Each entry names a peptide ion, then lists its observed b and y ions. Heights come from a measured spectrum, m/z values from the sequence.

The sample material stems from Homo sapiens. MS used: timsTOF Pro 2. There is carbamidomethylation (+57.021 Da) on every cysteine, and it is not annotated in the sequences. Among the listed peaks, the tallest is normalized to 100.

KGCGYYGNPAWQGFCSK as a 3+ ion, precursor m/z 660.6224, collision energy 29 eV
499.21: I = 100 <b9^2+>
627.77: I = 34 <b11^2+>
726.32: I = 33 <y6>
729.30: I = 14 <b6>
900.37: I = 86 <b8>
912.40: I = 30 <y7>
1068.46: I = 36 <b10>

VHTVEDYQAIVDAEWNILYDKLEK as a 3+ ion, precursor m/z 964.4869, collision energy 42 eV
338.18: I = 66 <b3>
389.24: I = 38 <y3>
422.70: I = 89 <b7^2+>
437.25: I = 49 <b4>
486.72: I = 67 <b8^2+>
517.33: I = 27 <y4>
522.24: I = 100 <b9^2+>
566.29: I = 25 <b5>
578.79: I = 50 <b10^2+>
628.32: I = 14 <b11^2+>
632.36: I = 78 <y5>
661.36: I = 10 <y10^2+>
681.32: I = 12 <b6>
685.83: I = 47 <b12^2+>
721.35: I = 30 <b13^2+>
725.88: I = 40 <y11^2+>
785.87: I = 66 <b14^2+>
795.42: I = 42 <y6>
818.91: I = 63 <y13^2+>
844.38: I = 48 <b7>
878.91: I = 43 <b15^2+>
908.51: I = 86 <y7>
924.99: I = 38 <y15^2+>
935.93: I = 46 <b16^2+>
960.51: I = 46 <y16^2+>
972.44: I = 22 <b8>
992.48: I = 19 <b17^2+>
1021.59: I = 33 <y8>
1043.48: I = 50 <b9>
1049.02: I = 33 <b18^2+>
1106.07: I = 34 <y18^2+>
1135.64: I = 9 <y9>
1156.56: I = 20 <b10>
1163.58: I = 33 <y19^2+>
1228.10: I = 9 <y20^2+>
1255.63: I = 35 <b11>
1277.64: I = 10 <y21^2+>
1321.72: I = 31 <y10>
1328.16: I = 22 <y22^2+>
1370.66: I = 9 <b12>
1373.17: I = 22 <b23^2+>
1450.76: I = 36 <y11>
1521.79: I = 25 <y12>
1636.82: I = 19 <y13>

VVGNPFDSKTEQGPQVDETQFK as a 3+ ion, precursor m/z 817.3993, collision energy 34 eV
256.17: I = 14 <b3>
370.21: I = 77 <b4>
467.26: I = 6 <b5>
497.75: I = 26 <y8^2+>
523.27: I = 39 <b10^2+>
523.29: I = 28 <y4>
546.27: I = 55 <y9^2+>
574.78: I = 32 <y10^2+>
587.79: I = 23 <b11^2+>
614.33: I = 39 <b6>
638.81: I = 14 <y11^2+>
652.33: I = 33 <y5>
680.33: I = 34 <b13^2+>
729.36: I = 5 <b7>
753.86: I = 14 <y13^2+>
767.36: I = 36 <y6>
816.39: I = 31 <b8>
817.90: I = 16 <y14^2+>
842.42: I = 19 <b16^2+>
861.42: I = 12 <y15^2+>
866.43: I = 13 <y7>
899.93: I = 20 <b17^2+>
918.93: I = 24 <y16^2+>
944.48: I = 19 <b9>
992.47: I = 14 <y17^2+>
994.48: I = 13 <y8>
1040.99: I = 100 <y18^2+>
1045.53: I = 6 <b10>
1091.54: I = 13 <y9>
1098.02: I = 8 <y19^2+>
1126.53: I = 53 <y20^2+>
1148.56: I = 17 <y10>
1176.06: I = 25 <y21^2+>
1276.62: I = 29 <y11>
1405.66: I = 6 <y12>
1506.71: I = 28 <y13>